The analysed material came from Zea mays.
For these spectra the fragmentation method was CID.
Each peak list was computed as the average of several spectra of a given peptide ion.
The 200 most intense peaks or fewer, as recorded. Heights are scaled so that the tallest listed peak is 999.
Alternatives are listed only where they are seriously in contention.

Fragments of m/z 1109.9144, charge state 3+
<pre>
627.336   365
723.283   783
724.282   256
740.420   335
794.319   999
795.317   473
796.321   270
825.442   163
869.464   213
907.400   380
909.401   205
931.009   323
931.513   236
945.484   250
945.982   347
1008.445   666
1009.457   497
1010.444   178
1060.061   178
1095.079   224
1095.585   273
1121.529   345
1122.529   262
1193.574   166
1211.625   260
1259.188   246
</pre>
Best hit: GQITNILEENVVQPLLVSTSAITLAC(+57.02)EC(+57.02)VR (confidence 0.90)
Modifications: carbamidomethylation on C26 and carbamidomethylation on C28 | Share of listed intensity explained: 74%
Peaks accounted for:
  794.319 y6
  723.283 y5
  1008.445 y8
  1009.457 y8 M+1
  795.317 y6 M+1
  907.400 y7
  627.336 b6
  945.982 y17++ M+1
  1121.529 y9
  740.420 b7
  796.321 y6 M+2
  1122.529 y9 M+1
  724.282 y5 M+1
  945.484 y17++
  869.464 b8
  1010.444 y8 M+2